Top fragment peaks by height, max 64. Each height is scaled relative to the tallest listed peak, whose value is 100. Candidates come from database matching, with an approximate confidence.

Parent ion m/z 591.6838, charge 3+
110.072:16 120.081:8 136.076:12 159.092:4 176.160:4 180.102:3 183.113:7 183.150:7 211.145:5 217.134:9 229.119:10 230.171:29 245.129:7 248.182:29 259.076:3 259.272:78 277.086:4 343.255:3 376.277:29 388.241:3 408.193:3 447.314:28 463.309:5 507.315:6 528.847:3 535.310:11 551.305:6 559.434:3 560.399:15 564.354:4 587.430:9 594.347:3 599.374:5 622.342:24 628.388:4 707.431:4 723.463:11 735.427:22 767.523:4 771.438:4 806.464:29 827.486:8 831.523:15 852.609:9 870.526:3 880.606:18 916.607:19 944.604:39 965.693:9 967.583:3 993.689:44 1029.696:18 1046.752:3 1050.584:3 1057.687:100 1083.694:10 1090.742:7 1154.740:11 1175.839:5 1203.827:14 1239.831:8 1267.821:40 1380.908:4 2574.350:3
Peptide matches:
  (tmt)-YGTALAPFYLAK(tmt), 99%
Mods: a TMT 6/10/11-plex tag on the N-terminus and a TMT 6/10/11-plex tag on K12
Elemental formula: C81[13C]8H135N15[15N]2O20
Calculated monoisotopic mass: 1772.0278 Da
Precursor mass error: +1.0 ppm
Cleavages seen: 9 of 11
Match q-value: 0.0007
Protein match: Methylthioribose-1-phosphate isomerase (mtnA, O31662)
Position in protein: 170-181
Taxon: Bacillus subtilis
Order taken from the database: Y1-T3
Annotated peaks: 120.081 = immonium F, 136.076 = immonium Y, 230.171 = intact tag, 376.277 = y1, 408.193 = internal-PFY, 447.314 = y2, 551.305 = b3, 560.399 = y3, 594.347 = a4, 622.342 = b4, 707.431 = a5, 723.463 = y4, 735.427 = b5, 806.464 = b6, 870.526 = y5, 967.583 = y6, 1050.584 = b8

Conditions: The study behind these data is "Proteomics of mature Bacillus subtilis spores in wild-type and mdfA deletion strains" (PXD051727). Species sampled: Bacillus subtilis PY79. Experimental condition: strain: PY79; material: mature spores; extract: high pH reversed-phase peptide fraction; fraction: 7. Enzyme used for proteolysis: trypsin. The mass spectrometer was Orbitrap Fusion.